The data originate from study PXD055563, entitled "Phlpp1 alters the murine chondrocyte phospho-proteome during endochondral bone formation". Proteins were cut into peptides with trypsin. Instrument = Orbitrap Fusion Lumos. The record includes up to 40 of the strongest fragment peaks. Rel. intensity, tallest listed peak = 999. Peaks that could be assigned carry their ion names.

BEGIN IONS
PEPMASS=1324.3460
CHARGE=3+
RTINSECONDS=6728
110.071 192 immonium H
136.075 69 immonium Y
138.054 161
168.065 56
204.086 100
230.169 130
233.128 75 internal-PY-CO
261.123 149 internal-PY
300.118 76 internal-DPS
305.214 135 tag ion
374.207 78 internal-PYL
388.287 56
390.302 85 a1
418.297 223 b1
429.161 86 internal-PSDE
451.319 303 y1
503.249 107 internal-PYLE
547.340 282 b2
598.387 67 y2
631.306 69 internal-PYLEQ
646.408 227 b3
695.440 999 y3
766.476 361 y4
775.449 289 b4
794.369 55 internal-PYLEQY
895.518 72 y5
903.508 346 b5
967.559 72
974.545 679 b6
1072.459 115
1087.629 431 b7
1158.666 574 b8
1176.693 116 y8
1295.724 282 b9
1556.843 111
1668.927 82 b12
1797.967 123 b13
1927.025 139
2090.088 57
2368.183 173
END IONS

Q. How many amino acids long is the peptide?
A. Number of residues: 29.

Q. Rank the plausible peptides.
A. [TMTpro]-IEVEQALAHPYLEQYYDPSDEPIAEAPFK[TMTpro]
Estimated confidence: 0.99
Other possibilities: none found